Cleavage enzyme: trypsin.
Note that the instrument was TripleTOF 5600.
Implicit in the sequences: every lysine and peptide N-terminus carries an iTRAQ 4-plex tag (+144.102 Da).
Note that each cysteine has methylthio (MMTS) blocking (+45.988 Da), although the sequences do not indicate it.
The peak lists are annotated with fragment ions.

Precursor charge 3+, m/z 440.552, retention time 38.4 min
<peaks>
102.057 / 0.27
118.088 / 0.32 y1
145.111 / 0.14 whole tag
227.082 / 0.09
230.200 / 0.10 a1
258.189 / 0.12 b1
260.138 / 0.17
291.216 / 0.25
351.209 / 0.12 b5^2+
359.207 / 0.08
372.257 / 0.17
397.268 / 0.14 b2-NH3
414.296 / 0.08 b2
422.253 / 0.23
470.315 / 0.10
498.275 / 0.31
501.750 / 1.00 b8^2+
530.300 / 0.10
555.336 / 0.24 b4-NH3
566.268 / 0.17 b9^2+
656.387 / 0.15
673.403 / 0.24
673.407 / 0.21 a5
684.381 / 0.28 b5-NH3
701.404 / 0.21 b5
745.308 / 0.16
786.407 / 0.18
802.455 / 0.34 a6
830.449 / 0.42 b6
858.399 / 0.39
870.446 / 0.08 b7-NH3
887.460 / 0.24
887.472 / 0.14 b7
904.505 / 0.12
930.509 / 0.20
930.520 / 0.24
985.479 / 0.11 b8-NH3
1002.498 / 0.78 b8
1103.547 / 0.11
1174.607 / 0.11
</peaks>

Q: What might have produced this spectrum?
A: IRTGEEGDEAV
Confidence: almost certain
Close rivals: n/a